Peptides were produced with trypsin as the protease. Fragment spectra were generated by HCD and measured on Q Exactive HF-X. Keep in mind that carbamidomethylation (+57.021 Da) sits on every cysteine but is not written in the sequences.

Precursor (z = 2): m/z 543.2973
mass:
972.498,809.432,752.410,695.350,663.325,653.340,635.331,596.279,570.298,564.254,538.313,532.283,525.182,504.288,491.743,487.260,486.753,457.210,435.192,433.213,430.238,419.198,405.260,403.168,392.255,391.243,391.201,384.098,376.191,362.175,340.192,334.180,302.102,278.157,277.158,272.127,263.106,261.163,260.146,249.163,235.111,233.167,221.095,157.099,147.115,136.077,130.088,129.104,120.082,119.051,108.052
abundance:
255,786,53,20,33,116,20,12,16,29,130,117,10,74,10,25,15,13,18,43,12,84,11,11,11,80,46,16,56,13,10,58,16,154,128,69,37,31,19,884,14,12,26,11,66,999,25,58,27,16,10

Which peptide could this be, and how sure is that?
LYGVDFLMK
Estimated confidence: very high

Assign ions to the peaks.
imm. F = 120.082, y1-H2O = 129.104, y1-NH3 = 130.088, imm. Y = 136.077, y1 = 147.115, int GV = 157.099, int YG = 221.095, int FL-CO = 233.167, int DF-CO = 235.111, a2 = 249.163, y2-H2O = 260.146, int FL = 261.163, int DF = 263.106, int GVD = 272.127, b2 = 277.158, y2 = 278.157, b3 = 334.180, int VDF = 362.175, int DFL = 376.191, y3 = 391.243, int GVDF = 419.198, int YGVD = 435.192, y8++ = 486.753, y4 = 538.313, y5-H2O = 635.331, y5 = 653.340, b6 = 695.350, y6 = 752.410, y7 = 809.432, y8 = 972.498